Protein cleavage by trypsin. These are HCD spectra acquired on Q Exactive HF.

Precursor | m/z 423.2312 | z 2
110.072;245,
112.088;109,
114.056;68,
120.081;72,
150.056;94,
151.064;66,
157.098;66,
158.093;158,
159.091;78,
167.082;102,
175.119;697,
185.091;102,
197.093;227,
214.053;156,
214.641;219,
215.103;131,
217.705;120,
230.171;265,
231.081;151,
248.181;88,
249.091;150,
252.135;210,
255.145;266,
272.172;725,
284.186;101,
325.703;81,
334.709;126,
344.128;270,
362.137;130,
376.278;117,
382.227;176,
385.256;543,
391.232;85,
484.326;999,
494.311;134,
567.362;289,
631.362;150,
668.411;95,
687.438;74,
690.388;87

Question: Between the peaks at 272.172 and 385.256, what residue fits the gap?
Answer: The step is 113.084; leucine or isoleucine (L/I) has residue mass 113.084 and matches it.

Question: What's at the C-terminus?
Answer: R (arginine).

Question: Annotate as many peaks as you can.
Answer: 112.088 R-NH3 immonium; 114.056 b(1); 158.093 y(1)-NH3; 175.119 y(1); 197.093 b(2)-H2O; 215.103 b(2); 231.081 int TM[+15.9949]-H2O; 249.091 int TM[+15.9949]; 255.145 y(2)-NH3; 272.172 y(2); 344.128 b(3)-H2O; 362.137 b(3); 385.256 y(3); 391.232 p-CH4SO 2+; 484.326 y(4); 567.362 y(5)-CH4SO; 631.362 y(5); 668.411 y(6)-CH4SO

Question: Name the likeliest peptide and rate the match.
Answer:
* [+42.0106]-ATM[+15.9949]VLPR, probability 99%

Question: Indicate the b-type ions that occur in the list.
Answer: b1, b2 and b3.

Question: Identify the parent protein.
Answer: Kinesin light chain (Klc2, A0A8I5Y868), residues 72 to 78; it is shared, with other genes numbering 1.

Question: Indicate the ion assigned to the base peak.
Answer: The ion observed at m/z 484.326 is y(4). It represents the last 4 residues (VLPR), charge 1+.